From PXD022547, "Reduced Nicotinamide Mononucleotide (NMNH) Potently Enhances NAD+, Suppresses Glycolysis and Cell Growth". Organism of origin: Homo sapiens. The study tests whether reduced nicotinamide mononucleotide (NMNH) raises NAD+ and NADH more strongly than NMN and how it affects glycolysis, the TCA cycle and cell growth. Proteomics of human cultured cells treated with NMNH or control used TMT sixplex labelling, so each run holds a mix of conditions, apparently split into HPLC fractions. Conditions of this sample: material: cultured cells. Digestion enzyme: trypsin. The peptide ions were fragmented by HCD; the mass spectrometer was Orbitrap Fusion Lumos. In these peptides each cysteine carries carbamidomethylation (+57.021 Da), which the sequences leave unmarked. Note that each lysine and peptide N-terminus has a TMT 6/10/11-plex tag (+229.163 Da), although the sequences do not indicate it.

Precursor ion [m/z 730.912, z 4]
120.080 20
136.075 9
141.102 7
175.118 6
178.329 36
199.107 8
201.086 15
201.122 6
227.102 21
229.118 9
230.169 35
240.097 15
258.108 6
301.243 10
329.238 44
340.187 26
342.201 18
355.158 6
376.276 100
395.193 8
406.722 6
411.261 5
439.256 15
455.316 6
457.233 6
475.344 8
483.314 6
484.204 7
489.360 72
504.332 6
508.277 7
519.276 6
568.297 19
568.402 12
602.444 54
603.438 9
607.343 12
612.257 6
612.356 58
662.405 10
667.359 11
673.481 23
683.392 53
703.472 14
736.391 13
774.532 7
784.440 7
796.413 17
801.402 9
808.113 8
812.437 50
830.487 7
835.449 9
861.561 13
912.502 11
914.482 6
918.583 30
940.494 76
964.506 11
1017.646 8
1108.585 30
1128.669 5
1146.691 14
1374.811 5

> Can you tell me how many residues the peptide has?
The peptide is 24 residues long.

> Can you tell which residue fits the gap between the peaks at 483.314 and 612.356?
The separation is 129.042, consistent with glutamate (E) at residue mass 129.043.

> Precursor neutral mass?
With 1.00728 as the proton mass, (m/z − 1.00728) × 4 = 2919.619 Da.

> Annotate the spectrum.
376.28 [y1] | 940.49 [b7] | 489.36 [y2] | 612.36 [b4] | 602.44 [y3] | 683.39 [b5] | 812.44 [b6] | 329.24 [b1] | 230.17 [whole tag] | 1108.59 [b9] | 918.58 [y7] | 340.19 [internal PEL] | 673.48 [y4] | 227.10 [internal PE] | 568.30 [internal PELVE] | 342.20 [internal ELV] | 240.10 [internal EQ-H2O] | 201.09 [internal EA] | 439.26 [internal PELV] | 1146.69 [y9] | 861.56 [y6] | 607.34 [internal PAPELV] | 912.50 [a7] | 301.24 [a1] | 229.12 [internal VE] | 1017.65 [y8] | 199.11 [internal PE-CO] | 395.19 [internal PAPE] | 784.44 [a6] | 484.20 [internal PGEAE] | 774.53 [y5] | 508.28 [internal PAPEL] | 201.12 [internal VE-CO] | 455.32 [a3] | 258.11 [internal EQ] | 483.31 [b3] | 1374.81 [y11]

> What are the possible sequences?
VPGEAEQPAPELVEVEVGSTALLK
Est. probability: 99%
Other contenders: nothing close

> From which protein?
Cell surface glycoprotein MUC18 (MCAM, P43121), residues 24 to 47.

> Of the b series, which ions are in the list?
b1, b3, b4, b5, b6, b7 and b9.

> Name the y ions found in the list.
y1, y2, y3, y4, y5, y6, y7, y8, y9 and y11.